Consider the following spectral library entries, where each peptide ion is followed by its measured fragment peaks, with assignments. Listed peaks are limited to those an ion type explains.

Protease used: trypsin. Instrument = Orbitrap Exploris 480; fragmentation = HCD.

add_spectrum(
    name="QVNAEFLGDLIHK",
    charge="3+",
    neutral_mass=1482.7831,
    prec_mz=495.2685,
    mz=[101.071, 102.055, 110.071, 120.081, 129.102, 130.086, 143.119, 147.113, 158.093, 171.114, 173.092, 186.087, 200.139, 201.087, 210.123, 211.107, 228.133, 233.164, 249.124, 251.151, 255.675, 261.160, 266.161, 277.118, 284.171, 286.137, 315.131, 324.167, 325.151, 341.696, 348.155, 395.204, 396.187, 397.256, 398.241, 399.225, 413.213, 462.198, 471.772, 489.263, 510.342, 514.262, 524.246, 527.293, 536.287, 542.257, 571.815, 620.327, 625.368, 628.836, 664.374, 671.313, 682.387, 689.321, 795.472, 942.543, 1071.583],
    intensity=[10, 13, 16, 88, 12, 6, 3, 16, 8, 3, 3, 12, 21, 7, 4, 8, 5, 9, 5, 4, 3, 4, 11, 3, 37, 6, 10, 5, 19, 12, 5, 9, 10, 7, 12, 3, 5, 5, 8, 4, 10, 3, 28, 9, 12, 14, 4, 5, 10, 5, 6, 33, 100, 11, 30, 17, 5],
    label=["a(1)", "immonium E", "immonium H", "immonium F", "y(1)-H2O", "y(1)-NH3", "internal LG-CO", "y(1)", "internal NA-CO", "internal LG", "internal AE-CO", "internal NA", "a(2)", "internal AE", "b(2)-H2O", "b(2)-NH3", "b(2)", "internal FL-CO", "internal EF-CO", "internal IH", "y(4)++", "internal FL", "y(2)-H2O", "internal EF", "y(2)", "internal LGD", "internal NAE", "b(3)-H2O", "b(3)-NH3", "y(6)++", "internal AEF", "b(4)-H2O", "b(4)-NH3", "y(3)", "y(7)++", "internal LGDL", "b(4)", "internal NAEF", "y(8)++", "parent-H2O+++", "y(4)", "a(5)", "b(5)-H2O", "y(9)-H2O++", "y(9)++", "b(5)", "y(10)++", "y(11)-NH3++", "y(5)", "y(11)++", "y(6)-H2O", "b(6)-H2O", "y(6)", "b(6)", "y(7)", "y(8)", "y(9)"]
)
Certainty: confident, 99%